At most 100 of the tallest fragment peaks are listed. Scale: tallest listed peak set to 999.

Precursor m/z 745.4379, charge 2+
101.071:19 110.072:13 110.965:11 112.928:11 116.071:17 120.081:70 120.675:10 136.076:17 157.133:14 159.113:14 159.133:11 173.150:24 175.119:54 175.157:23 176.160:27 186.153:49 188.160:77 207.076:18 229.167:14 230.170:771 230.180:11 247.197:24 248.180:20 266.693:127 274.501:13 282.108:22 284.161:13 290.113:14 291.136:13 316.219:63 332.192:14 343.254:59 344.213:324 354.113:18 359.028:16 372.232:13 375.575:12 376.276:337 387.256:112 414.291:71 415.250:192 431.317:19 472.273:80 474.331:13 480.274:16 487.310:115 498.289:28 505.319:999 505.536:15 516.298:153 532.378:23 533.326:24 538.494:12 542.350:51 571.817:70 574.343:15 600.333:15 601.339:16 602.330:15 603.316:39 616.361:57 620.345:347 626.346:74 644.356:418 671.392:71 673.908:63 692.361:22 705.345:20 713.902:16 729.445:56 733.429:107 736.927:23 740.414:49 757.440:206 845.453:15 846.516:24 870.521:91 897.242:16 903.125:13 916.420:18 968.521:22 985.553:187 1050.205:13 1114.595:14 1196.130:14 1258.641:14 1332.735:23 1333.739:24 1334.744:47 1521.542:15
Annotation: 101.071 is imm Q, 230.170 is cleaved tag, 316.219 is a1, 344.213 is b1, 376.276 is y1, 387.256 is a2, 415.250 is b2, 487.310 is y2-H2O, 498.289 is b3-H2O, 505.319 is y2, 516.298 is b3, 602.330 is y3-H2O, 603.316 is y3-NH3, 616.361 is a4, 620.345 is y3, 626.346 is b4-H2O, 644.356 is b4, 729.445 is a5, 733.429 is y4, 736.927 is parent-NH3++, 740.414 is b5-NH3, 757.440 is b5, 846.516 is y5, 870.521 is b6, 968.521 is b7-NH3, 985.553 is b7, 1114.595 is b8
Proposed peptide: (+229.16)-NATQILN(+0.98)EK(+229.16) 0.99
Calculated monoisotopic mass: 1488.8554 Da
Share of listed intensity explained: 74%
Bonds covered: 8 of 8
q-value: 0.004
Stretches of unproven order: none

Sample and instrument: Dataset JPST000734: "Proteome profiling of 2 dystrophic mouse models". The sample was sourced from Mus musculus. Sample conditions: strain: C57BL/6 background; material: tibialis anterior muscle; health: mixed: healthy and Duchenne muscular dystrophy models; time: 80 weeks of age; multiplexed genotypes: wild type, mdx, mdx52 (3 mice each); fraction: IEF fraction 35. The digestion used trypsin. For these measurements the instrument was Q Exactive and fragmentation was done by HCD.